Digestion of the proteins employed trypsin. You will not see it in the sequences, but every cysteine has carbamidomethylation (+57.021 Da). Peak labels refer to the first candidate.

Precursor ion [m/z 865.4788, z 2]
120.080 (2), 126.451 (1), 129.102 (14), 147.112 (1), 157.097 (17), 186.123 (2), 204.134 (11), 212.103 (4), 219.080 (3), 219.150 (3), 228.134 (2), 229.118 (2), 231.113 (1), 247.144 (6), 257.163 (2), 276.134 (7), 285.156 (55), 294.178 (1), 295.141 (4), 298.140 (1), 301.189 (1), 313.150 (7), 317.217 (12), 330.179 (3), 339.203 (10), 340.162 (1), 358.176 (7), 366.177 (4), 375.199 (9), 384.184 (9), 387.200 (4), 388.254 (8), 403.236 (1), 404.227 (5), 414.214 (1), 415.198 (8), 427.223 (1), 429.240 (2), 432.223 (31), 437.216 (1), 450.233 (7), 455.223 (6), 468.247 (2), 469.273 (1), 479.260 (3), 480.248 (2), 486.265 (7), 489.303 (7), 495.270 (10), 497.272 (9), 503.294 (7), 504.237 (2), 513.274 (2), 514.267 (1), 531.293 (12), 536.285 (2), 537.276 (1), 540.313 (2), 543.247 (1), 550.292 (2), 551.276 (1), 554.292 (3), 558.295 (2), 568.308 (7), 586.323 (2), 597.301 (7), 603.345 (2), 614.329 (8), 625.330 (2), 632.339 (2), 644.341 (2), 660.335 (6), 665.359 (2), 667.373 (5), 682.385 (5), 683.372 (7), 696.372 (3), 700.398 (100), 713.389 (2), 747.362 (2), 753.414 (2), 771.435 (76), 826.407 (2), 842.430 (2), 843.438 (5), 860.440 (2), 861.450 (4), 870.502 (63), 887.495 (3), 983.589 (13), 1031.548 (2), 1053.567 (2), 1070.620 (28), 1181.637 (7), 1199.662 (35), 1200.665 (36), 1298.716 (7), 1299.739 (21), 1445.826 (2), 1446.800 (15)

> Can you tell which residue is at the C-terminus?
Lysine, written K.

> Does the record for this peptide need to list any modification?
Modifications to report: none.

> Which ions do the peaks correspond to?
147.112 y1 +K
204.134 y2 +G
317.217 y3 +L
388.254 y4 +A
489.303 y5 +T
603.345 y6 +N
700.398 y7 +P
771.435 y8 +A
870.502 y9 +V
983.589 y10 +L
1070.620 y11 +S
1199.662 y12 +E
157.097 b2 +GV
285.156 b3 +Q
432.223 b4 +F
531.293 b5 +V
660.335 b6 +E
747.362 b7 +S
186.123 y2-H2O
586.323 y6-NH3
682.385 y7-H2O
683.372 y7-NH3
414.214 b4-H2O
415.198 b4-NH3
514.267 b5-NH3
129.102 a2
257.163 a3
404.227 a4
503.294 a5
632.339 a6
212.103 internal-PN
219.150 internal-FV-CO
228.134 internal-VQ
229.118 internal-VE
247.144 internal-FV
276.134 internal-QF
295.141 internal-PNT-H2O
313.150 internal-PNT
375.199 internal-VQF
384.184 internal-APNT
497.272 internal-PNTAL
554.292 internal-PNTALG
120.080 F immonium
1200.665 y12+i

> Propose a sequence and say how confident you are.
GVQFVESLVAPNTALGK 0.99